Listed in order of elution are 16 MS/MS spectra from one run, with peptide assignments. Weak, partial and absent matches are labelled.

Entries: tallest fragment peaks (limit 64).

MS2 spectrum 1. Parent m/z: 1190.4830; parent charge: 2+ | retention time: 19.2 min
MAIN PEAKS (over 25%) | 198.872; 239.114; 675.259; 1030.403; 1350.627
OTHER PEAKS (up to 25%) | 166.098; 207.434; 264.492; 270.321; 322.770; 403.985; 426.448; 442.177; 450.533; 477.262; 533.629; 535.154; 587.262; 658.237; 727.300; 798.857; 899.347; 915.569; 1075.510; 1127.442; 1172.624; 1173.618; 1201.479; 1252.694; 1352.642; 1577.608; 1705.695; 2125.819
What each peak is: 239.114 = b2, 658.237 = y6-NH3, 675.259 = y6, 727.300 = b7, 899.347 = b9, 1201.479 = b13, 1577.608 = b17, 1705.695 = b18
Ranked matches:
1. HTSTGQN[Deamidated]GDGSTGTGSMKPEDSNN, 85%

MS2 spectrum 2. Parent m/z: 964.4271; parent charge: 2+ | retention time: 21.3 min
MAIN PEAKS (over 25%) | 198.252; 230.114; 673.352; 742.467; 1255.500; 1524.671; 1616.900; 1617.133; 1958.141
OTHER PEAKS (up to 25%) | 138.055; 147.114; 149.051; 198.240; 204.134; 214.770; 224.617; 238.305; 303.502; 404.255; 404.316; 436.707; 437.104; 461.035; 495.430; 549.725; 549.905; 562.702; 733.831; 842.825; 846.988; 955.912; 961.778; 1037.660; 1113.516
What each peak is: 147.114 = y1, 204.134 = y2, 230.114 = b2, 673.352 = y7, 955.912 = parent-NH3²⁺, 1113.516 = y11, 1255.500 = b12, 1524.671 = y15
Ranked matches:
1. TQSSPGQETSETPPSSTGK, carrying a sodium ion in place of a proton (+21.982 Da) at an undetermined site, 40%

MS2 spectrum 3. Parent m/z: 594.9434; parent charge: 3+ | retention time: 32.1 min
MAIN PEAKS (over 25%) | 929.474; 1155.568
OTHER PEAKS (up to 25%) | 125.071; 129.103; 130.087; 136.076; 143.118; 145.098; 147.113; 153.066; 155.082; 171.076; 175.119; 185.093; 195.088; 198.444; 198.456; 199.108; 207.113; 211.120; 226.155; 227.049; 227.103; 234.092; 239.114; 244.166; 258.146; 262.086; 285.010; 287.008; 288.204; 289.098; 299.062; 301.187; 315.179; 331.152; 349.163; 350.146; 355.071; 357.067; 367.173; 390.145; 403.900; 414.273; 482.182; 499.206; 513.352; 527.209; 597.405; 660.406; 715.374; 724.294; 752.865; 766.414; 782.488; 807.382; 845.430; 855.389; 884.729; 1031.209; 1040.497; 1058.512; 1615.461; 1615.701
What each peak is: 129.103 = y1-H2O, 130.087 = y1-NH3, 136.076 = Imm-Y, 147.113 = y1, 155.082 = int. GP, 199.108 = int. PT, 211.120 = int. TH-CO, 226.155 = y2-H2O, 227.103 = int. PE, 234.092 = a2, 239.114 = int. TH, 244.166 = y2, 262.086 = b2, 289.098 = int. C[Carbamidomethyl]Q, 301.187 = y3, 349.163 = int. QTH-H2O, 367.173 = int. QTH, 390.145 = b3, 414.273 = y4, 752.865 = y14-NH3²⁺, 766.414 = y8, 929.474 = y9, 1040.497 = y10-H2O, 1058.512 = y10, 1155.568 = y11
Ranked matches:
1. TC[Carbamidomethyl]QTHPEYN[Ammonia-loss]GPTLGPK, 70%

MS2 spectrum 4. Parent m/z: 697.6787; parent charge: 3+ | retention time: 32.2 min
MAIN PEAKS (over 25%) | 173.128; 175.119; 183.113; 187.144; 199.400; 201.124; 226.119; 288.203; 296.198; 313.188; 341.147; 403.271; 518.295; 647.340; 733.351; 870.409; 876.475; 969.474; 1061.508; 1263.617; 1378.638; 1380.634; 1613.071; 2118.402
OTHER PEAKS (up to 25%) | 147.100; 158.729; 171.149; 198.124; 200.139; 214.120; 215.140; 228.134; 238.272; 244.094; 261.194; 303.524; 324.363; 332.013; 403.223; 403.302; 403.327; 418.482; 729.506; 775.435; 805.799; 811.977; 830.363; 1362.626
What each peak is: 173.128 = a2, 175.119 = y1, 183.113 = b2-H2O, 201.124 = b2, 288.203 = y2, 296.198 = b3-H2O, 341.147 = int. PQN[Deamidated], 518.295 = y4, 647.340 = y5, 775.435 = y6, 876.475 = y7, 1263.617 = y11, 1378.638 = y12
Ranked matches:
1. VTISSPQN[Deamidated]GSNETKETEIR, 90%

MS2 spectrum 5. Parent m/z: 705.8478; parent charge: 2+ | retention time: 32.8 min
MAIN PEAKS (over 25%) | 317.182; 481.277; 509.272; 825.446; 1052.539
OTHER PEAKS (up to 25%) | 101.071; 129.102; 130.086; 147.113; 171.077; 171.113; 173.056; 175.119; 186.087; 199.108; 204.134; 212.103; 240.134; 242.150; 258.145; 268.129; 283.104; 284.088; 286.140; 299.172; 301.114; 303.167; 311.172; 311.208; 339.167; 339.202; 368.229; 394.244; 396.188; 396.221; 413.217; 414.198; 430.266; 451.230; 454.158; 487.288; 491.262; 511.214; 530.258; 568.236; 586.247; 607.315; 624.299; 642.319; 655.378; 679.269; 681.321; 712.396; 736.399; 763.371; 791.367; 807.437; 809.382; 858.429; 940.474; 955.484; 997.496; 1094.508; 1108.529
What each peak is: 101.071 = Imm-Q, 129.102 = y1-H2O, 130.086 = y1-NH3, 147.113 = y1, 171.077 = int. P[Oxidation]G, 171.113 = int. GL, 173.056 = b2, 186.087 = int. QG, 204.134 = y2, 242.150 = int. LQ, 258.145 = a3, 268.129 = b3-H2O, 286.140 = b3, 299.172 = y3-H2O, 301.114 = int. QGD, 317.182 = y3, 339.167 = int. P[Oxidation]GPA, 339.202 = int. PAGI, 396.188 = b4-H2O, 414.198 = b4, 430.266 = y4, 487.288 = y5, 509.272 = int. P[Oxidation]GPAGI, 568.236 = b6-H2O, 586.247 = b6, 655.378 = y7, 712.396 = y8, 825.446 = y9, 940.474 = y10, 997.496 = y11, 1094.508 = b12, 1108.529 = y12-NH3
Ranked matches:
1. DGLQGDP[Oxidation]GPAGIP[Oxidation]GK, 90%

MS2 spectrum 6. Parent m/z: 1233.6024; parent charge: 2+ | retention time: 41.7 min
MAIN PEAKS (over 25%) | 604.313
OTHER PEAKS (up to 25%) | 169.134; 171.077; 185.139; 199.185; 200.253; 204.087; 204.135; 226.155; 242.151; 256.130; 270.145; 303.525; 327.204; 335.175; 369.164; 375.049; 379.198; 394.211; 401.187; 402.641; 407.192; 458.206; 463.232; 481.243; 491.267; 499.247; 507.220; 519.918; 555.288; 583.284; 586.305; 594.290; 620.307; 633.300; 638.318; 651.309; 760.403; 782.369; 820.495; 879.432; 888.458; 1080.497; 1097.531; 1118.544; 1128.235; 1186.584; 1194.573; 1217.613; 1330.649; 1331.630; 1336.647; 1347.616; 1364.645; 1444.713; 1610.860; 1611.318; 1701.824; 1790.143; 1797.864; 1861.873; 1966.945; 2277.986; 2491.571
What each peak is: 171.077 = int. P[Oxidation]G, 204.135 = y2, 256.130 = b3, 270.145 = int. GVP[Oxidation], 335.175 = y3, 394.211 = b5-H2O, 401.187 = int. P[Oxidation]GVM, 458.206 = int. P[Oxidation]GVMG, 481.243 = b6-H2O, 491.267 = y5, 499.247 = b6, 583.284 = int. P[Oxidation]GQQGV, 594.290 = b7-H2O, 604.313 = y6, 651.309 = b8-H2O, 760.403 = y8, 879.432 = b10, 888.458 = y9, 1097.531 = y24-NH3²⁺, 1118.544 = b13-H2O, 1186.584 = y12, 1330.649 = y14, 1797.864 = y19
Ranked matches:
1. TGPVGSP[Oxidation]GPP[Oxidation]GSLGSP[Oxidation]GQQGVP[Oxidation]GVMGK, 45%
2. TGPVGSP[Oxidation]GP[Oxidation]PGSLGSP[Oxidation]GQQGVP[Oxidation]GVMGK, 30%
The site of the modification is ambiguous.

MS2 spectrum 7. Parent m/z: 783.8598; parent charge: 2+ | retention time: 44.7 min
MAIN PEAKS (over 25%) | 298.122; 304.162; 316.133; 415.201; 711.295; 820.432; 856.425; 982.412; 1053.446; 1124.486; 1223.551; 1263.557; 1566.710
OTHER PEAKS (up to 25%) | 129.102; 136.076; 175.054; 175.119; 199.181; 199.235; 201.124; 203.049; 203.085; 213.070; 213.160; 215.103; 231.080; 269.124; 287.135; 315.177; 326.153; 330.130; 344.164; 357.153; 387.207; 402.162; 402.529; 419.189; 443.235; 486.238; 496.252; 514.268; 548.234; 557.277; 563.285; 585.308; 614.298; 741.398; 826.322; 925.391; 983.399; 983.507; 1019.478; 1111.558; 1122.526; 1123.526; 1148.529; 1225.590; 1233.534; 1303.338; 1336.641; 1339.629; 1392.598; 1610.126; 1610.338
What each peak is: 136.076 = Imm-Y, 175.119 = y1, 203.085 = a2, 213.070 = b2-H2O, 213.160 = int. LV, 215.103 = int. VD, 231.080 = b2, 287.135 = y2-NH3, 304.162 = y2, 326.153 = b3-H2O, 344.164 = b3, 402.162 = y3-NH3, 419.189 = y3, 443.235 = b4, 514.268 = b5, 548.234 = y4, 585.308 = b6, 711.295 = y5, 741.398 = b8, 826.322 = y6, 856.425 = b9, 925.391 = y7, 982.412 = y8, 1053.446 = y9, 1124.486 = y10, 1148.529 = b11, 1223.551 = y11, 1263.557 = b12, 1336.641 = y12, 1392.598 = b13, 1566.710 = parent
Ranked matches:
1. M[Oxidation]T[Dehydrated]LVAAGVDYEDER, 90%

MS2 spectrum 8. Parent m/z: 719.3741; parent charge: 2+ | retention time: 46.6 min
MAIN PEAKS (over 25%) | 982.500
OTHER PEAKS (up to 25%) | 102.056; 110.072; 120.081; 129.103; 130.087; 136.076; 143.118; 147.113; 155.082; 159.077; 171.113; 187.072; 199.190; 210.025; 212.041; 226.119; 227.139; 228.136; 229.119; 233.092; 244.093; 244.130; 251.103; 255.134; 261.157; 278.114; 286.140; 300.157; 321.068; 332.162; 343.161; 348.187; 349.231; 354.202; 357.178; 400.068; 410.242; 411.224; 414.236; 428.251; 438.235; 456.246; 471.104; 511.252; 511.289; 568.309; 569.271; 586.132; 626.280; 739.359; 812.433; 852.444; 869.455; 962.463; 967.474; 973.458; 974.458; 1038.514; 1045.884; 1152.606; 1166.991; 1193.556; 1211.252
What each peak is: 102.056 = Imm-E, 120.081 = Imm-F, 129.103 = y1-H2O, 130.087 = y1-NH3, 143.118 = int. GL-CO, 147.113 = y1, 155.082 = int. GP, 159.077 = a2, 171.113 = int. GL, 187.072 = b2, 227.139 = y2-NH3, 229.119 = int. EV, 286.140 = b3, 343.161 = b4, 414.236 = y4, 428.251 = a5, 438.235 = b5-H2O, 456.246 = b5, 511.289 = y5, 568.309 = y6, 569.271 = int. P[Oxidation]GPFGP, 812.433 = y8, 869.455 = y9, 982.500 = y10, 1152.606 = y12
Ranked matches:
1. GEVGLP[Oxidation]GPFGPP[Oxidation]GPK, 70%

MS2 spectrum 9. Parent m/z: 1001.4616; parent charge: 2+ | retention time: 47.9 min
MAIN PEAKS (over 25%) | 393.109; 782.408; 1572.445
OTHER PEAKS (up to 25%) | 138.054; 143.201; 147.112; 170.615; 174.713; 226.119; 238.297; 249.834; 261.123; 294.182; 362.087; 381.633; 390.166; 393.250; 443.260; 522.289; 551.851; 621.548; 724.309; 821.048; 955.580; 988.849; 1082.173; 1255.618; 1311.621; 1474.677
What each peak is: 147.112 = y1, 294.182 = y2, 390.166 = int. EPY, 393.250 = y3, 522.289 = y4, 782.408 = y6, 1311.621 = y11, 1474.677 = y12
Ranked matches:
1. STNPQYNNATEPYEVFK, 90%
Termini: one end was not made by the enzyme

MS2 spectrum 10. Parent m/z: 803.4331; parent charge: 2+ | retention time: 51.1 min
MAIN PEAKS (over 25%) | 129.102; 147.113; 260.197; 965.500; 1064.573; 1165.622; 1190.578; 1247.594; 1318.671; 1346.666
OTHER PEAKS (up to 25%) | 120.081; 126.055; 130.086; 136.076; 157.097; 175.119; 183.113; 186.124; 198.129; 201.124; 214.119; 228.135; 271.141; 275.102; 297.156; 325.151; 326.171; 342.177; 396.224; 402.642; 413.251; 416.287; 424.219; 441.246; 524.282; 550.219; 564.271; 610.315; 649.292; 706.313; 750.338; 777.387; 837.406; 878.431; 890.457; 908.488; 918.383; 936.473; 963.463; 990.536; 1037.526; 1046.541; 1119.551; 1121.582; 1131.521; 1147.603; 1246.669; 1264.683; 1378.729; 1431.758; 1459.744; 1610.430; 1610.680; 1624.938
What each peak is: 129.102 = y1-H2O, 130.086 = y1-NH3, 147.113 = y1, 157.097 = int. GV, 183.113 = int. VT-H2O, 186.124 = int. VN-CO, 201.124 = int. VT, 214.119 = int. VN, 228.135 = b3, 260.197 = y2, 271.141 = int. GVN, 325.151 = b4-NH3, 342.177 = b4, 413.251 = a5, 416.287 = y4, 424.219 = b5-NH3, 441.246 = b5, 524.282 = b6-H2O, 610.315 = y6, 908.488 = y9, 965.500 = y10, 1064.573 = y11, 1147.603 = y12-H2O, 1165.622 = y12, 1190.578 = b13, 1246.669 = y13-H2O, 1247.594 = b14, 1264.683 = y13, 1318.671 = a15, 1346.666 = b15, 1378.729 = y14, 1431.758 = a16, 1459.744 = b16
Ranked matches:
1. AGVNVTVGGLQGDGVLK + a sodium ion in place of a proton (+21.982 Da) (site open), 90%

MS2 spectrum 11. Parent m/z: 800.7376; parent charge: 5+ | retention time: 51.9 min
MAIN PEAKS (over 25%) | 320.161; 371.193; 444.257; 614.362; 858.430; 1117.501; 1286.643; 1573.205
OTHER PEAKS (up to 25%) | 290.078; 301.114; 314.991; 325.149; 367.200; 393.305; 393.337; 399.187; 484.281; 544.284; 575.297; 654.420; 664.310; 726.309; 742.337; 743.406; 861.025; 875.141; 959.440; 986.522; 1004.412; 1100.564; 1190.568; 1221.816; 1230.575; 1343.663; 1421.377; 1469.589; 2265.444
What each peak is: 301.114 = int. GEN, 320.161 = b3, 444.257 = y4, 575.297 = y5, 858.430 = y7, 986.522 = y8, 1100.564 = y9, 1286.643 = y10
Ranked matches:
1. VYGVC[Carbamidomethyl]EC[Carbamidomethyl]THNTAGENC[Carbamidomethyl]ETC[Carbamidomethyl]ADFHWNKPWMPATR as its M+1 isotope, 50%
2. VYGVC[Carbamidomethyl]EC[Carbamidomethyl]THN[Deamidated]TAGENC[Carbamidomethyl]ETC[Carbamidomethyl]ADFHWNKPWMPATR, 5%
3. VYGVC[Carbamidomethyl]EC[Carbamidomethyl]THNTAGEN[Deamidated]C[Carbamidomethyl]ETC[Carbamidomethyl]ADFHWNKPWMPATR, 5%
A deamidated peptide is hard to tell from a heavier isotope of the unmodified one.

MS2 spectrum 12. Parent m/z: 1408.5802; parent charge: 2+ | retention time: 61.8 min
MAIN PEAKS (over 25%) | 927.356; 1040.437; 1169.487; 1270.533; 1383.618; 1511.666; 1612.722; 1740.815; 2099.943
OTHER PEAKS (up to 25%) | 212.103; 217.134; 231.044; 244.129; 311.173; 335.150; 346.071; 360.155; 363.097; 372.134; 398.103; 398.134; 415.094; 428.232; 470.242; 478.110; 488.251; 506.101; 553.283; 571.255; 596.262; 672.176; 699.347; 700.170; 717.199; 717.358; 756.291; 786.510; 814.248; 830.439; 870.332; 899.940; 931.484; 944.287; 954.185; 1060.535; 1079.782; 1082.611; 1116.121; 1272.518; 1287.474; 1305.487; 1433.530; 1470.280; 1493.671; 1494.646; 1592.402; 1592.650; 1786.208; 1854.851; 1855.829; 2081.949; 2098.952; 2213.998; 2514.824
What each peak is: 212.103 = int. PN, 231.044 = b2, 244.129 = int. DK, 335.150 = y2, 346.071 = b3, 360.155 = int. PFD, 363.097 = int. SDC[Carbamidomethyl], 372.134 = int. C[Carbamidomethyl]PN, 488.251 = int. PFDK, 506.101 = b4, 571.255 = int. PNPFD, 596.262 = y4, 699.347 = int. PNPFDK, 700.170 = b6-NH3, 717.199 = b6, 717.358 = int. PFDKTQ, 756.291 = y5, 814.248 = b7, 870.332 = y6, 927.356 = y7, 944.287 = b8-NH3, 1040.437 = y8, 1169.487 = y9, 1270.533 = y10, 1287.474 = b11-H2O, 1305.487 = b11, 1383.618 = y11, 1433.530 = b12, 1493.671 = y12-H2O, 1494.646 = y12-NH3, 1511.666 = y12, 1612.722 = y13, 1740.815 = y14, 1855.829 = y15, 2081.949 = y17-H2O, 2099.943 = y17, 2213.998 = y18
Ranked matches:
1. C[Pyro-carbamidomethyl]SDC[Carbamidomethyl]PNPFDKTQITELGNC[Carbamidomethyl]NFC[Carbamidomethyl]R, 75%

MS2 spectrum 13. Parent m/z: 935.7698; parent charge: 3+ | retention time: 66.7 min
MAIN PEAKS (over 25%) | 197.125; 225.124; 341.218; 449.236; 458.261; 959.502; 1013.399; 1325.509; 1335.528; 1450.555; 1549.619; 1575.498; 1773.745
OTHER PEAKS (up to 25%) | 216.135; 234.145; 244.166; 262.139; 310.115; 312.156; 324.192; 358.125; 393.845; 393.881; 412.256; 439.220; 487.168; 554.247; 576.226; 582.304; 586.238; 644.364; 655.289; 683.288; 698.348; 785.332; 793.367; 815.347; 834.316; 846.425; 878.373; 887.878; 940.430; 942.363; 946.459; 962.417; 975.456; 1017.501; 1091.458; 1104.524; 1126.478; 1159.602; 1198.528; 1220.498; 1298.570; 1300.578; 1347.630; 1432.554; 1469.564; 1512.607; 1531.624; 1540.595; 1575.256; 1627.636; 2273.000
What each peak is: 262.139 = y2, 310.115 = b3, 312.156 = int. PVD, 458.261 = y4, 644.364 = y6, 655.289 = b6, 846.425 = y8, 942.363 = b9, 959.502 = y9, 1013.399 = b10, 1126.478 = b11, 1298.570 = b13
Ranked matches:
1. N[Deamidated]GHMTLGDDALTAC[Carbamidomethyl]TSSIISDSVPVDK, 85%

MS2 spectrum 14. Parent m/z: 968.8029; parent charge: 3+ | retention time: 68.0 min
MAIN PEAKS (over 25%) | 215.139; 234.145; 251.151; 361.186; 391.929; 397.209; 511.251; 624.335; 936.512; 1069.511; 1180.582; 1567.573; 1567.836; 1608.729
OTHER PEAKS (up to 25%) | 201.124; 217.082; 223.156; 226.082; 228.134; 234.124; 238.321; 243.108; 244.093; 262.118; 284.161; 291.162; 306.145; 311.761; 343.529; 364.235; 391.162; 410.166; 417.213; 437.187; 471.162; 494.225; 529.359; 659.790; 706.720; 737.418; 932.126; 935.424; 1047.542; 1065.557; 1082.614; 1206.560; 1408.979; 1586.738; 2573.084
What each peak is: 215.139 = b2, 217.082 = int. SE, 223.156 = int. LH-CO, 226.082 = int. EN-H2O, 228.134 = int. IN, 234.124 = int. NF-CO, 234.145 = y2, 243.108 = int. NQ, 244.093 = int. EN, 251.151 = int. LH, 262.118 = int. NF, 284.161 = b3-H2O, 364.235 = int. LLH, 391.162 = int. ENF, 397.209 = y3, 494.225 = y4-NH3, 511.251 = y4, 624.335 = y5, 737.418 = y6, 936.512 = y8, 1047.542 = y9-H2O, 1065.557 = y9, 1069.511 = b9, 1180.582 = y19²⁺, 1206.560 = b10
Ranked matches:
1. LTSENFELLHINQDYEAQILNYSK and a sodium ion in place of a proton (+21.982 Da), position not fixed by the fragments, 40%

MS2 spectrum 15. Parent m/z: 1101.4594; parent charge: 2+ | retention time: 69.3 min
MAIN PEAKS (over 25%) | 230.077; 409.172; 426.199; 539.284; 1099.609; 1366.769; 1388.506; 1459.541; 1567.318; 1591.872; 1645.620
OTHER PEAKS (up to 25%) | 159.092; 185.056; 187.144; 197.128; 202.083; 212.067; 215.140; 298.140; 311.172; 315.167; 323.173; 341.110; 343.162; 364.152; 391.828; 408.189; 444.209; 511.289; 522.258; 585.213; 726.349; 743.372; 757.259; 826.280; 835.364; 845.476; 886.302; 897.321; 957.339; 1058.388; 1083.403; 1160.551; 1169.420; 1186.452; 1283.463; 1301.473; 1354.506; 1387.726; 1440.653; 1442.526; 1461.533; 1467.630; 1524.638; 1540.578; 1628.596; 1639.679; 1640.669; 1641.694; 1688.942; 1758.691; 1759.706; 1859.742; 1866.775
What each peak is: 159.092 = Imm-W, 187.144 = int. LT-CO, 197.128 = int. LT-H2O, 202.083 = a2, 212.067 = b2-H2O, 215.140 = int. LT, 230.077 = b2, 315.167 = a3, 343.162 = b3, 426.199 = b4-H2O, 444.209 = b4, 539.284 = b5-H2O, 726.349 = b6-NH3, 743.372 = b6, 886.302 = y8, 957.339 = y9, 1058.388 = y10, 1169.420 = y11-NH3, 1186.452 = y11, 1283.463 = y12-H2O, 1301.473 = y12, 1388.506 = y13, 1442.526 = y14-NH3, 1459.541 = y14, 1467.630 = b13, 1628.596 = y15-NH3, 1639.679 = b15, 1640.669 = b15 iso1, 1645.620 = y15, 1758.691 = y16, 1759.706 = y16 iso1, 1859.742 = y17
Ranked matches:
1. DNLTLWASDQTAEGDVENDS, carrying a sodium ion in place of a proton (+21.982 Da) at an undetermined site, 90%

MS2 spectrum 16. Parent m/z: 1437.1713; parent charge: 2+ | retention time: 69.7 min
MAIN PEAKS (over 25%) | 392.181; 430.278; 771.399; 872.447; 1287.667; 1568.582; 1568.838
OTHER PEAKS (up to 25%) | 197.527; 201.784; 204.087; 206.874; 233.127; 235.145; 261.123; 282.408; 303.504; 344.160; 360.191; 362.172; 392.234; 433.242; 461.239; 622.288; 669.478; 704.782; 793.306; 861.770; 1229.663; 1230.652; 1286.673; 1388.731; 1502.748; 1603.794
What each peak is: 233.127 = int. PY-CO, 261.123 = int. PY, 344.160 = b3-H2O, 360.191 = int. PYV, 362.172 = b3, 430.278 = y4, 433.242 = a4, 461.239 = b4, 622.288 = int. PYVFD, 771.399 = y7, 872.447 = y8, 1229.663 = y11, 1286.673 = y12, 1287.667 = y12 iso1, 1502.748 = y14, 1603.794 = y15
Ranked matches:
1. TPYVFDSEDGSATN[Deamidated]TGPLFTPEDLAAR as its M+1 isotope, 90%

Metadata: Sample source (organism): Schistosoma mansoni. Adult worms perfused from mice at 45 days, fixed in RNAlater, microdissected; sonicated, RapiGest denaturation, reduction/alkylation, trypsin digestion; nano-LC-MS/MS DDA on Q Exactive HF, Orbitrap Fusion (CID/HCD) or Q Exactive (geLC). The sample: material: esophageal fragment; time: adult, 45 days after mouse infection. Protease used: trypsin.